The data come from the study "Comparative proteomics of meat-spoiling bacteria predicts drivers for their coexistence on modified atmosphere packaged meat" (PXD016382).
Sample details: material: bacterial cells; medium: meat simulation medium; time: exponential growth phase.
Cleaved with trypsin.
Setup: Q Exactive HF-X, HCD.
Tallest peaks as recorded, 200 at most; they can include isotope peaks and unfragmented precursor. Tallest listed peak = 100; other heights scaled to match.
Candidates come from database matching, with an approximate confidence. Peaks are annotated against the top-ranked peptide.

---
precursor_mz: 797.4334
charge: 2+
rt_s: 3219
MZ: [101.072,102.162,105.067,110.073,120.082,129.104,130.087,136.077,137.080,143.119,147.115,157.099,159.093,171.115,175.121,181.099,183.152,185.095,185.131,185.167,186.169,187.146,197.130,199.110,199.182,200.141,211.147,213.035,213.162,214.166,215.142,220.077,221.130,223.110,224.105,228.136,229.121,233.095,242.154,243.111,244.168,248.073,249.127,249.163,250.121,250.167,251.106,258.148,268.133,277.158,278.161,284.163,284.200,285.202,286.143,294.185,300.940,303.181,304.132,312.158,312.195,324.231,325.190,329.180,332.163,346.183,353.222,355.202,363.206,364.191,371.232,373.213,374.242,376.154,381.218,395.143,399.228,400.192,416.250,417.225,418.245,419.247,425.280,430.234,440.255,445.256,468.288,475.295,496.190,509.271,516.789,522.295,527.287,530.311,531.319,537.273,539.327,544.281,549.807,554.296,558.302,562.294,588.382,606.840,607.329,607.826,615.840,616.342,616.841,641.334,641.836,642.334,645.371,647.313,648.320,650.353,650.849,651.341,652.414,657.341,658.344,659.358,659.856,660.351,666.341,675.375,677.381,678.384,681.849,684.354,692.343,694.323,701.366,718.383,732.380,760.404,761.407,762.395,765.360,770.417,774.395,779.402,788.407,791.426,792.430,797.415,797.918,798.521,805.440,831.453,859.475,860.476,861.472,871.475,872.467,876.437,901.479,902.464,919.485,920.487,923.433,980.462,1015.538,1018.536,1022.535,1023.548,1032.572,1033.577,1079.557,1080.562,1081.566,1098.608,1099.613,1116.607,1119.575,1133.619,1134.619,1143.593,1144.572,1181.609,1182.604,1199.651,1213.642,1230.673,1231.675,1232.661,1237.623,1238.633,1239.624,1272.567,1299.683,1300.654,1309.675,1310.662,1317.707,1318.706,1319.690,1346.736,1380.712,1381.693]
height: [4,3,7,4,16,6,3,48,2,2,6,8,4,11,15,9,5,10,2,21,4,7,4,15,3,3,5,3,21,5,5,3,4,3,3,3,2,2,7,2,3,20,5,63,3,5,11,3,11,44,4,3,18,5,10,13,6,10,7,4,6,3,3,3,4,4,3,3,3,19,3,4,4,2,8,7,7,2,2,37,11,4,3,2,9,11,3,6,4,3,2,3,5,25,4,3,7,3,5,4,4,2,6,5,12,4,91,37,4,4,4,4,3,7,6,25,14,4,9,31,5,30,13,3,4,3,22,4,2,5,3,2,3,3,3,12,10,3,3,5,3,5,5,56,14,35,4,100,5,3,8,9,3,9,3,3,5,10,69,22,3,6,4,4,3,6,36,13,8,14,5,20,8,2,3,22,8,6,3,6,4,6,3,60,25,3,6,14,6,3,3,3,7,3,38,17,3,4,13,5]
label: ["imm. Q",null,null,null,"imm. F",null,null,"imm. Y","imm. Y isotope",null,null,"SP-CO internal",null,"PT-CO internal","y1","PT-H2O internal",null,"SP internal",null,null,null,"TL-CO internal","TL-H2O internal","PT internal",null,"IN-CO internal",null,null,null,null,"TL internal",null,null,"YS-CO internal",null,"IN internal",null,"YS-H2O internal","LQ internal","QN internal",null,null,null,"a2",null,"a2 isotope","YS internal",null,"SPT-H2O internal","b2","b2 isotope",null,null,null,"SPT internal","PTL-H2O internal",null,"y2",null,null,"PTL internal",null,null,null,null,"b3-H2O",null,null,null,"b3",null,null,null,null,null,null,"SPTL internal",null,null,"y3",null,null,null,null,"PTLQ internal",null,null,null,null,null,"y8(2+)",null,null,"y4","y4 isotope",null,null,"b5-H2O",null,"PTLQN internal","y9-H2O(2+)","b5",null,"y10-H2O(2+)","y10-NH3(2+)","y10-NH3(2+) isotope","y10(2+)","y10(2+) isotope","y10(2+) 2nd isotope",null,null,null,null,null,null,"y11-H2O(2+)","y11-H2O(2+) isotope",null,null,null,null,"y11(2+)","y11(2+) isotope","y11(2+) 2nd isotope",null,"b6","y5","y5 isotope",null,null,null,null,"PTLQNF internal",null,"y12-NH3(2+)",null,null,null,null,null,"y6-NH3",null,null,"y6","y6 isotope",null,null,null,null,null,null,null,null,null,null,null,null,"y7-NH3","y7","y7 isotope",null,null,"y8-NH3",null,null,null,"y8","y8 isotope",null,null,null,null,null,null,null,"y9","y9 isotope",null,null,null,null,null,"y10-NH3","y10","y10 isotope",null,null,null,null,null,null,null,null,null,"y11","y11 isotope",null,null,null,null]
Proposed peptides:
1. LYSPTLQNFINQR (confidence 99%)
Modified residues: none; Elemental formula: C72H112N20O21; Calculated monoisotopic mass: 1592.8311 Da; Intensity explained: 58%; Backbone bonds with an ion: 11 of 12; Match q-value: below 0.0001; Neutral mass: 1592.852 Da; Order taken from the database: L1-Y2
Looks chimeric with: IVAAGTGYVLNDGSVR (2+, m/z 796.43): b2 213.162, b3 284.200, y4 418.245, y7 760.404, y8 859.475, y9 1022.535, y10 1079.557